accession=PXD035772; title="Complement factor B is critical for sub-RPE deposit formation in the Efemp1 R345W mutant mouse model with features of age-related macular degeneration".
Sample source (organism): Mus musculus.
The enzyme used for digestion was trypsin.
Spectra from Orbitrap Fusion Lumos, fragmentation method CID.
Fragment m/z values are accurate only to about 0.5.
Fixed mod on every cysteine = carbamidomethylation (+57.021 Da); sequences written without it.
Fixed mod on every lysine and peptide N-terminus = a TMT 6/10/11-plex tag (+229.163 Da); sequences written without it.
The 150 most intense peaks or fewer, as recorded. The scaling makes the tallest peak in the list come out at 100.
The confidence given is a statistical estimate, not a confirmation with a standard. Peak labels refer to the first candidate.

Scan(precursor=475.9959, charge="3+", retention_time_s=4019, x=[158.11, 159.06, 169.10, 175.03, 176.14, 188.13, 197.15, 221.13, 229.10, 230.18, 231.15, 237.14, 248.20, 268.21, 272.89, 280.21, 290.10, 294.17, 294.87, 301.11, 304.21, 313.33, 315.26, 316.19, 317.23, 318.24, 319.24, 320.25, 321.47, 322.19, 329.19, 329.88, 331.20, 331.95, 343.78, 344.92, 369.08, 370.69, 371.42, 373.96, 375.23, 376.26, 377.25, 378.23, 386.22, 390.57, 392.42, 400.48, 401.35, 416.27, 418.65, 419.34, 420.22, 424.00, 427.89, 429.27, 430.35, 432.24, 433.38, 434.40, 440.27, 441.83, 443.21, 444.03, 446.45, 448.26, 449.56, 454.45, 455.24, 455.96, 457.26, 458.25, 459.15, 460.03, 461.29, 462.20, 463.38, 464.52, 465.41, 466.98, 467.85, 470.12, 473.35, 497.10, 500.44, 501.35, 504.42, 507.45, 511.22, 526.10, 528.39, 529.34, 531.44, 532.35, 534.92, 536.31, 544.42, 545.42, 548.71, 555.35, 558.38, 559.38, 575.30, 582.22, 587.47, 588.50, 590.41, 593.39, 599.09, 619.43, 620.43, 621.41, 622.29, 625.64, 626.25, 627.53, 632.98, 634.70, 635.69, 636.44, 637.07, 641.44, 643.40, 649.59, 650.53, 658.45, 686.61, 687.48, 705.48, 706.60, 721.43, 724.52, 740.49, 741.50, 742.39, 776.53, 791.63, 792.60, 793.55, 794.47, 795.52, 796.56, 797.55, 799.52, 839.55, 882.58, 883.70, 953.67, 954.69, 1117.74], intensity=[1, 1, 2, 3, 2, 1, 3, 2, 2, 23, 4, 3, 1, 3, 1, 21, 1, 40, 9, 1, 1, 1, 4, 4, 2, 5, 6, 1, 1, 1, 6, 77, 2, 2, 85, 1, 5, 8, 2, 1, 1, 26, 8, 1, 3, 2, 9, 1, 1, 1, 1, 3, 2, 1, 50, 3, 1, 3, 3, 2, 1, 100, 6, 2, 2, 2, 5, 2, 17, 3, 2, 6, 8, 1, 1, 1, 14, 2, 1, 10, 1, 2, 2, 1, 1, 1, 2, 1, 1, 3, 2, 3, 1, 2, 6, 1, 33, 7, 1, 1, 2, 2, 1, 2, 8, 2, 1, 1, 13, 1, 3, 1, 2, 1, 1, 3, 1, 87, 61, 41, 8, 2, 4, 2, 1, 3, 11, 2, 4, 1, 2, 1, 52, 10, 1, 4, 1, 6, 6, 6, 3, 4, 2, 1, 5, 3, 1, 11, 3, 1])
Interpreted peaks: 376.26: y1, 237.14: y2++, 544.42: y3, 643.40: y4, 740.49: y5, 370.69: y5++, 839.55: y6, 587.47: b1, 294.17: b1++, 686.61: b2, 343.78: b2++, 392.42: b3++, 882.58: b4, 441.83: b4++, 953.67: b5, 455.24: y2-H2O, 658.45: a2, 377.25: y1 isotope, 545.42: y3 isotope, 588.50: b1 isotope, 687.48: b2 isotope, 741.50: y5 isotope, 883.70: b4 isotope, 954.69: b5 isotope
Possible sequences:
1. KVPVAPK: 99%
Mods: only the fixed ones | Formula: C59[13C]12H123N12[15N]3O14 | Calculated monoisotopic mass: 1424.9688 Da | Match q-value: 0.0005 | Observed mass: 1424.966 Da | Order not fixed by the main ion series: none